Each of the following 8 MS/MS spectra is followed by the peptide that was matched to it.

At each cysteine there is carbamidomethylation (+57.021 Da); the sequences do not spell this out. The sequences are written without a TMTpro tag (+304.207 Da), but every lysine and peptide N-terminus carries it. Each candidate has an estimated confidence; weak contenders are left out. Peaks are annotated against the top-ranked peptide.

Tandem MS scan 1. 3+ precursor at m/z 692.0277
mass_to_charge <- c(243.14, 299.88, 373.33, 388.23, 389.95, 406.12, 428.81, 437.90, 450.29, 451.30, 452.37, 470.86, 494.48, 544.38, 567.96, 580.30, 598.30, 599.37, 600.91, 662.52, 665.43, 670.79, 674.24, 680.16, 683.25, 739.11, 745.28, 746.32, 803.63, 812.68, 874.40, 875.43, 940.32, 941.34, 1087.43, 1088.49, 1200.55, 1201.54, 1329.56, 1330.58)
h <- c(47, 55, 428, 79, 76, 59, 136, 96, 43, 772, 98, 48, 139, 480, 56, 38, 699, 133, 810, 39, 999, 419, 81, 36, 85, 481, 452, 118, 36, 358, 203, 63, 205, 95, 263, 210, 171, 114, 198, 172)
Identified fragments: 299.88 [y2 2+] | 373.33 [y3 2+] | 406.12 [b4 2+] | 437.90 [y4 2+] | 451.30 [y1] | 452.37 [y1 M+1] | 470.86 [b5 2+] | 494.48 [y5 2+] | 544.38 [b6 2+] | 567.96 [y6 2+] | 580.30 [y2-H2O] | 598.30 [y2] | 599.37 [y2 M+1] | 600.91 [b7 2+] | 665.43 [b8 2+] | 739.11 [b9 2+] | 745.28 [y3] | 746.32 [y3 M+1] | 812.68 [b10 2+] | 874.40 [y4] | 875.43 [y4 M+1] | 940.32 [b5] | 941.34 [b5 M+1] | 1087.43 [b6] | 1088.49 [b6 M+1] | 1200.55 [b7] | 1201.54 [b7 M+1] | 1329.56 [b8] | 1330.58 [b8 M+1]
Matches:
  IDYDEFLEFM(ox)K (confidence 0.99)
Formula: C84[13C]14H146N14[15N]4O28S; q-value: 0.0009; Residues whose order the peaks leave open: I1-D4

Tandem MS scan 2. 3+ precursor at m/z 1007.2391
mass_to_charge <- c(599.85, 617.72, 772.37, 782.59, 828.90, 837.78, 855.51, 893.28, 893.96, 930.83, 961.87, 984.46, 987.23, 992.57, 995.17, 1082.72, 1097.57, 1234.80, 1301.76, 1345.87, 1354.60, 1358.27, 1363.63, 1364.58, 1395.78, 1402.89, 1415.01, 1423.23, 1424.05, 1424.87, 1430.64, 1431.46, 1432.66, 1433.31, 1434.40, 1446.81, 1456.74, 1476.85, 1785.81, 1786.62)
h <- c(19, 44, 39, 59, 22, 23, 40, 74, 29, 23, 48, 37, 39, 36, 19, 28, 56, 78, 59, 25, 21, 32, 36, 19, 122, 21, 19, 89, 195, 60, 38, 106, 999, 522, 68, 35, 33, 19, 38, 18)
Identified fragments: 617.72 [y7 2+] | 772.37 [b8 2+] | 782.59 [y10 2+] | 828.90 [b9 2+] | 855.51 [y4] | 893.28 [b10 2+] | 961.87 [b11 2+] | 984.46 [y5] | 1097.57 [y6] | 1234.80 [y7] | 1301.76 [y16 2+] | 1363.63 [y8] | 1364.58 [y8 M+1] | 1423.23 [b16 2+] | 1456.74 [b7] | 1476.85 [y9] | 1785.81 [b10] | 1786.62 [b10 M+1]
Matches:
  LKNAYEESLEHLETFKR (confidence 0.99)
Formula: C118[13C]21H222N28[15N]6O39; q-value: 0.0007; Residues whose order the peaks leave open: K2-E7, T14-K16

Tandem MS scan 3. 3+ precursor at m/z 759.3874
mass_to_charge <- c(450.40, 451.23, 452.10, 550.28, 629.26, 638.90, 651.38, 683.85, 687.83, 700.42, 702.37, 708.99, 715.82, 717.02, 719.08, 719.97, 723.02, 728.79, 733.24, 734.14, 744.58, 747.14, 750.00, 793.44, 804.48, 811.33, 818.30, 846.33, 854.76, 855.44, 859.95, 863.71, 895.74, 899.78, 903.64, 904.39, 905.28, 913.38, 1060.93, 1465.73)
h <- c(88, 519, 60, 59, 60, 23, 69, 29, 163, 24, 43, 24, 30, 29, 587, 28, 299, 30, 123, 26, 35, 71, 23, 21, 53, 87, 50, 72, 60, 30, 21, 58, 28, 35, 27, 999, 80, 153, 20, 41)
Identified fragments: 451.23 [y1] | 452.10 [y1 M+1] | 550.28 [y2] | 651.38 [y3] | 683.85 [b10 2+] | 687.83 [y9 2+] | 715.82 [y10 2+] | 733.24 [b11 2+] | 793.44 [y4-H2O] | 811.33 [y4] | 846.33 [b5] | 854.76 [b13-H2O 2+] | 863.71 [b13 2+] | 904.39 [b14-H2O 2+] | 913.38 [b14 2+] | 1465.73 [b11]
Matches:
  AQNEVGSDTCVCTVK (confidence 0.99)
Formula: C81[13C]14H160N22[15N]4O33S2; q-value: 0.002; Residues whose order the peaks leave open: A1-V5, S7-C10

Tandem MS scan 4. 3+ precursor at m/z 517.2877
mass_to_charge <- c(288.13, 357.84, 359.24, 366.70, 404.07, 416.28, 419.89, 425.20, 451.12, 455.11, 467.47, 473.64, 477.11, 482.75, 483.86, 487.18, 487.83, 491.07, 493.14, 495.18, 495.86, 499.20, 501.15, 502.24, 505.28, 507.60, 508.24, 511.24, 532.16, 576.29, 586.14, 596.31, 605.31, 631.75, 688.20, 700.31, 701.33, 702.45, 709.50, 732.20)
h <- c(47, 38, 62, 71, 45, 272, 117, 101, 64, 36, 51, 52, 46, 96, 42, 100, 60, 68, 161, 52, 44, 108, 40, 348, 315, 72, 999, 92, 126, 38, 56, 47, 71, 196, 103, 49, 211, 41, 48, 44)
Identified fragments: 288.13 [y2] | 359.24 [y3] | 416.28 [b6-H2O 2+] | 425.20 [b6 2+] | 482.75 [b7 2+] | 487.18 [y4] | 487.83 [y9 2+] | 505.28 [b2] | 511.24 [parent-H2O 3+] | 532.16 [b8 2+] | 576.29 [b3] | 631.75 [b10 2+] | 688.20 [b11 2+] | 701.33 [y6] | 702.45 [y6 M+1]
Matches:
  EAASSVDVQALR (confidence 0.99)
Formula: C59[13C]7H113N17[15N]2O23; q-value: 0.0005; Residues whose order the peaks leave open: E1-A2, S4-V6

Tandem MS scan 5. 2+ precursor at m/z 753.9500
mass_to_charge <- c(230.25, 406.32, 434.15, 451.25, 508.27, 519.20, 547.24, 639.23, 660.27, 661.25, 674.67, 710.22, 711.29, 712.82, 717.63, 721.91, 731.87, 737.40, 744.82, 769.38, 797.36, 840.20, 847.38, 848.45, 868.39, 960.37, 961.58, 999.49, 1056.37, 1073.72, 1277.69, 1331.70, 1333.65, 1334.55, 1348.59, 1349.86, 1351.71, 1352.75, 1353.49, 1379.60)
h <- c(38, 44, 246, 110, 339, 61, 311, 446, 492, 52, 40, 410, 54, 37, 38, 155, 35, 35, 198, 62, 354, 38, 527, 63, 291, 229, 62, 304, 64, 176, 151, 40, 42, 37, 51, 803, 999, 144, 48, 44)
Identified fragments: 434.15 [b1] | 451.25 [y1] | 508.27 [y2] | 519.20 [a2] | 547.24 [b2] | 639.23 [y3] | 660.27 [b3] | 661.25 [b3 M+1] | 710.22 [y4] | 711.29 [y4 M+1] | 744.82 [parent-H2O 2+] | 769.38 [a4] | 797.36 [b4] | 847.38 [y5] | 848.45 [y5 M+1] | 868.39 [b5] | 960.37 [y6] | 999.49 [b6] | 1073.72 [y7]
Matches:
  EILHAMGK (confidence 0.99)
Formula: C55[13C]14H117N13[15N]4O17S; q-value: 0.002; Residues whose order the peaks leave open: none

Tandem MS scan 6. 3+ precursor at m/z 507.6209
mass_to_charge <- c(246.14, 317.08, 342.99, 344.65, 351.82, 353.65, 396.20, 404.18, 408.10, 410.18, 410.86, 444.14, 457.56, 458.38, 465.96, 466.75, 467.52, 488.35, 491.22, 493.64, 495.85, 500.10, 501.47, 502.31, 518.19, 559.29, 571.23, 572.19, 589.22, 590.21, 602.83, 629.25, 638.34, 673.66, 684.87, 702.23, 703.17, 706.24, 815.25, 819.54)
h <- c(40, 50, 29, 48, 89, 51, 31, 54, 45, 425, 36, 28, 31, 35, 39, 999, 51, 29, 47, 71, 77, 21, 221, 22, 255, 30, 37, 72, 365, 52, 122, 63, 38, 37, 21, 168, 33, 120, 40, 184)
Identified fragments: 246.14 [y2] | 317.08 [y3] | 351.82 [y7 2+] | 404.18 [y4] | 410.18 [b4 2+] | 466.75 [b5 2+] | 491.22 [b1] | 518.19 [y5] | 559.29 [b7 2+] | 571.23 [y6-H2O] | 589.22 [y6] | 590.21 [y6 M+1] | 602.83 [b8 2+] | 638.34 [b9 2+] | 702.23 [y7] | 703.17 [y7 M+1] | 706.24 [b3] | 819.54 [b4]
Matches:
  WSQLLANSAAR (confidence 0.99)
Formula: C61[13C]7H110N18[15N]2O19; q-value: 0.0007; Residues whose order the peaks leave open: S2-Q3, A10-R11

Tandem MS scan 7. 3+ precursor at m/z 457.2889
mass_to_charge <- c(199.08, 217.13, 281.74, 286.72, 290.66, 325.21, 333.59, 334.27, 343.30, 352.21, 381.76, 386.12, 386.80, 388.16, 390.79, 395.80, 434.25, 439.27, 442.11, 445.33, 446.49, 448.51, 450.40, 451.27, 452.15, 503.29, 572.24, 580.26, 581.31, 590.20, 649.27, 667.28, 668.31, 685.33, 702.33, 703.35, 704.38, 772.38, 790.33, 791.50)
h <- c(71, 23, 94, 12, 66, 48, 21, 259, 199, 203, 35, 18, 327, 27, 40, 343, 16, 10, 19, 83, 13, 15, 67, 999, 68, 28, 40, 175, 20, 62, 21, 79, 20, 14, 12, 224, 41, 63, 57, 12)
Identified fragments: 281.74 [y2-H2O 2+] | 290.66 [y2 2+] | 334.27 [y3 2+] | 343.30 [b4-H2O 2+] | 352.21 [b4 2+] | 381.76 [y4-H2O 2+] | 386.80 [b5-H2O 2+] | 390.79 [y4 2+] | 395.80 [b5 2+] | 451.27 [y1] | 452.15 [y1 M+1] | 503.29 [b2] | 572.24 [b3-H2O] | 580.26 [y2] | 581.31 [y2 M+1] | 590.20 [b3] | 649.27 [y3-H2O] | 667.28 [y3] | 668.31 [y3 M+1] | 703.35 [b4] | 704.38 [b4 M+1] | 772.38 [b5-H2O] | 790.33 [b5] | 791.50 [b5 M+1]
Matches:
  VVSLSEK (confidence 0.98)
Formula: C49[13C]14H110N10[15N]4O18; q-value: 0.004; Residues whose order the peaks leave open: V1-V2

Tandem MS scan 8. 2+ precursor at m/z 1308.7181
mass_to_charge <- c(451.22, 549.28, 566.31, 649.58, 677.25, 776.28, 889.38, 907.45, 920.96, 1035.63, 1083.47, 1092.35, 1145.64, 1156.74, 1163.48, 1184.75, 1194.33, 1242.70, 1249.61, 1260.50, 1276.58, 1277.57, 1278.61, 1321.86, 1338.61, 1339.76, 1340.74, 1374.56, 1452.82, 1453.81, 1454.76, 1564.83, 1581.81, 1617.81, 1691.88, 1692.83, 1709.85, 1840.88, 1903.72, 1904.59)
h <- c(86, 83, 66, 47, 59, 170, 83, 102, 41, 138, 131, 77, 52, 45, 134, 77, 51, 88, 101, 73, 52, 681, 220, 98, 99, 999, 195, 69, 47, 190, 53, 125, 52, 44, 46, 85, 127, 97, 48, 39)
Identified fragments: 451.22 [y1] | 549.28 [b2 or y2-NH3] | 566.31 [y2] | 677.25 [b3] | 776.28 [b4] | 889.38 [b5-H2O] | 907.45 [b5] | 920.96 [y10 2+] | 1035.63 [b6] | 1092.35 [y13 2+] | 1145.64 [y4] | 1163.48 [b7] | 1242.70 [y5] | 1249.61 [a8] | 1260.50 [b8-NH3] | 1277.57 [b8] | 1278.61 [b8 M+1] | 1339.76 [y6] | 1340.74 [y6 M+1] | 1374.56 [b9] | 1453.81 [y7] | 1564.83 [y8-NH3] | 1581.81 [y8] | 1691.88 [y9-H2O] | 1692.83 [y9-NH3] | 1709.85 [y9] | 1840.88 [y10]
Matches:
  EDQVMQQNPPKFDK (confidence 0.99)
Formula: C97[13C]21H189N23[15N]6O34S; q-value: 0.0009; Residues whose order the peaks leave open: D2-Q3, K11-F12

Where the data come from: Species sampled: Homo sapiens. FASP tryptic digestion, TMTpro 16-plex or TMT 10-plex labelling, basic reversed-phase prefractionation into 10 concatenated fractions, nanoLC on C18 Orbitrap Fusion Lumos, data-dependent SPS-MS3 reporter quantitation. Proteins were subjected to digestion with trypsin. The instrument in this experiment was Orbitrap Fusion Lumos; ions were fragmented by CID. Low-resolution MS/MS; allow 0.5 m/z on fragment masses.